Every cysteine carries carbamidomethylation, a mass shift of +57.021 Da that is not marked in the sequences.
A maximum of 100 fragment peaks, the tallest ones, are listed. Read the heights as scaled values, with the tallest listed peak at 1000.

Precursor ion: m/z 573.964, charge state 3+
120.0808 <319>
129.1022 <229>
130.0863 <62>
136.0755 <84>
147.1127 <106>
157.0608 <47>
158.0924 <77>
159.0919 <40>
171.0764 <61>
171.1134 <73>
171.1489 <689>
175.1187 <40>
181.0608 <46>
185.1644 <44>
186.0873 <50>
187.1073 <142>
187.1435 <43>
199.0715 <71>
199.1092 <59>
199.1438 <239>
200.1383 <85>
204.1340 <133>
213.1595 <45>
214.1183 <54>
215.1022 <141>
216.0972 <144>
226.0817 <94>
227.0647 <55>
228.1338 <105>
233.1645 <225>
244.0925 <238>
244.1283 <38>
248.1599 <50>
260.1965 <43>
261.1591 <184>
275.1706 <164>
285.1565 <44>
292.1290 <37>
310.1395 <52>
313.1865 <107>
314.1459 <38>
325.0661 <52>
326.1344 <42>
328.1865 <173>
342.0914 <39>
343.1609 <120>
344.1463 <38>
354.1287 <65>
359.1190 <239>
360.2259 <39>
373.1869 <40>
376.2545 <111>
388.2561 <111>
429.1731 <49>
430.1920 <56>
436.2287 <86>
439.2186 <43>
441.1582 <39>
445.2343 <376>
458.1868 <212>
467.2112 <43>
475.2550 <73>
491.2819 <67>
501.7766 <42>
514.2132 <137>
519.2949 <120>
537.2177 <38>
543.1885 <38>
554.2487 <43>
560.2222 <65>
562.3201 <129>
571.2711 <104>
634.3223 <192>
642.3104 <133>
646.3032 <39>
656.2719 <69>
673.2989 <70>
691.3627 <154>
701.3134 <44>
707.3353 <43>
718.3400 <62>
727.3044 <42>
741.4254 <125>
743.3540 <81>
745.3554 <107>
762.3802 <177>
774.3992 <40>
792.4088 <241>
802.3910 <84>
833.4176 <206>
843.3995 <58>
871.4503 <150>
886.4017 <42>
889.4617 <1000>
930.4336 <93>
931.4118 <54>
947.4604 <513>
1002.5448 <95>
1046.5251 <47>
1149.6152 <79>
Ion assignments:
120.0808	immonium F
129.1022	y1-H2O
130.0863	y1-NH3
147.1127	y1
216.0972	a2
226.0817	b2-H2O
227.0647	b2-NH3
244.0925	b2
248.1599	y2
326.1344	internal EDV-H2O
328.1865	internal DVL
342.0914	b3-NH3
344.1463	internal EDV
359.1190	b3
360.2259	internal VLF
376.2545	y3
430.1920	a4
436.2287	y8-H2O++
441.1582	b4-NH3
445.2343	y8++
458.1868	b4
475.2550	internal DVLF
491.2819	y4
501.7766	y9++
514.2132	internal PTEAD
554.2487	b5-NH3
562.3201	y5
571.2711	b5
642.3104	internal PTEADK
691.3627	y6
701.3134	b6-NH3
718.3400	b6
774.3992	y7-H2O
792.4088	y7
871.4503	y8-H2O
889.4617	y8
1002.5448	y9
1149.6152	y10
Interpretation: NEDVLFIPTEADKTK
How sure: tentative
Alternatives: NEDVIFIPTEADKTK (tentative)
Leucine and isoleucine cannot be told apart here.

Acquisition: Sample from Segatella baroniae B14. Experimental condition: strain: B14; material: cells; medium: M2-B. Protein digestion was performed with trypsin. The spectra come from Q Exactive HF, and fragmentation was by HCD.